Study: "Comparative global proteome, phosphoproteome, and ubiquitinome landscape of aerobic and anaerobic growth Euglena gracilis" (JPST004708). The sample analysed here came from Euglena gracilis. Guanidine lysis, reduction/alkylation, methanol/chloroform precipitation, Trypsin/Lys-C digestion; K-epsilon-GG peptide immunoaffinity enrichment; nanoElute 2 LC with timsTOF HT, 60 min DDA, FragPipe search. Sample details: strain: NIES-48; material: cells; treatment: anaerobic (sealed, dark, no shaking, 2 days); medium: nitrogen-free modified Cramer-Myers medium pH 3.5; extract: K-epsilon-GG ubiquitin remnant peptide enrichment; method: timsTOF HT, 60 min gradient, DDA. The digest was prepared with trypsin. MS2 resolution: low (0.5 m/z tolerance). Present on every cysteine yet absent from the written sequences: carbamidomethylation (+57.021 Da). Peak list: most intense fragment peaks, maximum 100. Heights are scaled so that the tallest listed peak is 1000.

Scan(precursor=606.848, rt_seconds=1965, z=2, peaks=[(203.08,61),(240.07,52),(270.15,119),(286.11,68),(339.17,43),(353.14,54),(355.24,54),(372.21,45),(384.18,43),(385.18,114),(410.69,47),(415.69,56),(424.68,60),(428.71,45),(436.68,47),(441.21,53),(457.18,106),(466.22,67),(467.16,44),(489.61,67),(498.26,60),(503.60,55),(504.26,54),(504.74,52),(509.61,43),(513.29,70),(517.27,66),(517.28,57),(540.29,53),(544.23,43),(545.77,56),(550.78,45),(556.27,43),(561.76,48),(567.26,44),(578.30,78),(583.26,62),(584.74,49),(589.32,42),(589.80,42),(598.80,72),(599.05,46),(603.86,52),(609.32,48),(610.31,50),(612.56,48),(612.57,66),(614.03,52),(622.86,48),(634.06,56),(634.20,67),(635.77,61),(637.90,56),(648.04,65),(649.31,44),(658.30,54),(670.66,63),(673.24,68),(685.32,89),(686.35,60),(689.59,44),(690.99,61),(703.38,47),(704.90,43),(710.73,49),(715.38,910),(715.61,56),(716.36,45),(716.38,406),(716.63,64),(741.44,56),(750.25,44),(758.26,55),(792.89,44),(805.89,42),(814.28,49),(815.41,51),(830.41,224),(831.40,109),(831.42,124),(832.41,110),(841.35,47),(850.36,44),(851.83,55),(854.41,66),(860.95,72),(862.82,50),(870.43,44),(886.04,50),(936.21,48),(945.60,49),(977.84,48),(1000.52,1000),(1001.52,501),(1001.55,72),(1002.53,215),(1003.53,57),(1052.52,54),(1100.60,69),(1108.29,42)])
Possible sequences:
1. LVGLDPTEQLK (confidence 0.98)
Mods: none
Chemical formula: C54H93N13O18
Calculated monoisotopic mass: 1211.6762 Da
Explained intensity: 35%
Bonds covered: 5 of 10
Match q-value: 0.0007
Neutral mass: 1211.681 Da
Explained peaks: y4 = 517.27; y6 +PT = 715.38; y7 +D = 830.41; y9 +GL = 1000.52; b3 +LVG = 270.15; b5 +LD = 498.26; a4 = 355.24; y7 iso1 = 831.40; y9 iso1 = 1001.52